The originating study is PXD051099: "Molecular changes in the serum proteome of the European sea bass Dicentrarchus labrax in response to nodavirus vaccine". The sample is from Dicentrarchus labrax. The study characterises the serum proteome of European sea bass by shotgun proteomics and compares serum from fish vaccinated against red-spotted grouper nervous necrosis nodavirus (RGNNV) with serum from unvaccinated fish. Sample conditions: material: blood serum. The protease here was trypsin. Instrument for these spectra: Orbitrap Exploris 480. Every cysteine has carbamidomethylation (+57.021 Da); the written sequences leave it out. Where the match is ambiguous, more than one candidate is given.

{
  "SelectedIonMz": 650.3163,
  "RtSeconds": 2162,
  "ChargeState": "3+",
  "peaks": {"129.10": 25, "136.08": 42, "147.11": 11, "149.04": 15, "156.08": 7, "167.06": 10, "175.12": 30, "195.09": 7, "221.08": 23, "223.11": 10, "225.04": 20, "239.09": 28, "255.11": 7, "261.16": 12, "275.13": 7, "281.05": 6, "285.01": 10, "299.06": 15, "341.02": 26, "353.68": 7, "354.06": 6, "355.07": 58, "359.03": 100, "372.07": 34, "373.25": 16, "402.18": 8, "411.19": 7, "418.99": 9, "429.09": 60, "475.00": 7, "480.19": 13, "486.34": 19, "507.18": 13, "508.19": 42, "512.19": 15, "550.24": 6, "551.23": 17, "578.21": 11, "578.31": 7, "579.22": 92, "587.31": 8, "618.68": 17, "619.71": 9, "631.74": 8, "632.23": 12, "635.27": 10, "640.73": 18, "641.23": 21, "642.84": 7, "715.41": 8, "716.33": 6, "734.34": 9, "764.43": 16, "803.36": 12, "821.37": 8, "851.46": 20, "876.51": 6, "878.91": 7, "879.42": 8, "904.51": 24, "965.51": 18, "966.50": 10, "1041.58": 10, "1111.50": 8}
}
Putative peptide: MQHHTVSYNSDYLVVR
Match confidence: 99%
Error: +0.5 ppm
Organism: Dicentrarchus labrax
Measured neutral mass: 1947.927 Da
Order not fixed by the main ion series: M1-T5, D11-Y12
Peak annotations: immonium Y = 136.08 | y1 = 175.12 | y3 = 373.25 | b7-H2O(2+) = 402.18 | b7(2+) = 411.19 | y4 = 486.34 | b5 = 635.27 | b6-H2O = 716.33 | b6 = 734.34 | y6 = 764.43 | b7-H2O = 803.36 | b7 = 821.37 | y7 = 851.46 | b15-H2O(2+) = 878.91 | b15-H2O(2+) 13C = 879.42 | y8 = 965.51